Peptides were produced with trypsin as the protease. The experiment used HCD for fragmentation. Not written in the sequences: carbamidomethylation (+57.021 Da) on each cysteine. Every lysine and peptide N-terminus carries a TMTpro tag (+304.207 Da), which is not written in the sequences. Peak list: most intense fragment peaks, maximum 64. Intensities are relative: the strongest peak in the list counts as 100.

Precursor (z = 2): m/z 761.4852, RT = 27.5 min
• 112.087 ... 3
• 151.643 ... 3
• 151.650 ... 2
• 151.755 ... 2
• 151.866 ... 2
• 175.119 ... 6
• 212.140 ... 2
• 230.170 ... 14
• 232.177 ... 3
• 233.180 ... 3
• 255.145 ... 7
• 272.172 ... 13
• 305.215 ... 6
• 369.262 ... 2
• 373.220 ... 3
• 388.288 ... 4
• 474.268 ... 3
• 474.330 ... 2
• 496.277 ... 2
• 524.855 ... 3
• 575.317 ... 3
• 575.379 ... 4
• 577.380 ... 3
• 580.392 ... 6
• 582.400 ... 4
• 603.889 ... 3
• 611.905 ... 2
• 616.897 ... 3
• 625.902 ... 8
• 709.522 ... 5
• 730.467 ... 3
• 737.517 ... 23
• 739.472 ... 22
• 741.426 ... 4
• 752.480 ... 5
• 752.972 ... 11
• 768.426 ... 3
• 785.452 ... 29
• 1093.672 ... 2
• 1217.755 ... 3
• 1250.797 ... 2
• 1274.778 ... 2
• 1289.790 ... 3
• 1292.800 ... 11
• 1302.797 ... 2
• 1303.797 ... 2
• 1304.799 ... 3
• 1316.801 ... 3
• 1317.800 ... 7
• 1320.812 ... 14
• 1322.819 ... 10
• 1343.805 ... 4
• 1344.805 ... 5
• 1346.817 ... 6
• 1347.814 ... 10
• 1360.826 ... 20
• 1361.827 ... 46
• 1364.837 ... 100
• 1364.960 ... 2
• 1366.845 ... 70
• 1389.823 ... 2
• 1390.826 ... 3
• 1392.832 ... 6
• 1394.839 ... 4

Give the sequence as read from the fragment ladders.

Precursor m/z 761.4852, charge 2+, neutral mass 1520.956 Da.

The y-ion series, read from the C-terminus, with a start of 19.018 (water plus a proton):
y1 175.119: +156.101 = R
y2 272.172: +97.053 = P
y3 373.220: +101.048 = T
y4 474.268: +101.048 = T
y5 575.317: +101.049 = T
y7 785.452: +210.135 = a gap (could be L/I + P, in either order)
Gap between the last y ion and the whole peptide (MH+): 736.51 = K(+304.21) with the terminal +304.21

b series (read from the N-terminus; start 1.007, a proton):
b1 737.517: +736.510 = K(+304.21) with the terminal +304.21
b? 1250.797: +513.280 = a gap that this step does not resolve
From: last b ion; to: whole peptide (MH+ - H2O); difference: 253.16 = a gap (could be P + R, in either order)

These singly charged ions give only part of the sequence: K[210.135 Da]TTTPR.

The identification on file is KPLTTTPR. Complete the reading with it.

210.135 = PL (calculated 210.137)
The peptide's calculated mass is 1520.954 Da.

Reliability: 0.99
Peak annotations: 175.119 -> y1, 272.172 -> y2, 373.220 -> y3, 474.268 -> y4, 575.317 -> y5, 785.452 -> y7, 737.517 -> b1, 524.855 -> b4++, 575.379 -> b5++, 1250.797 -> b6, 625.902 -> b6++, 255.145 -> y2-NH3, 768.426 -> y7-NH3, 616.897 -> b6-H2O++, 709.522 -> a1, 752.480 -> precursor-H2O++, 752.972 -> precursor-NH3++, 112.087 -> Imm-R-NH3, 305.215 -> whole tag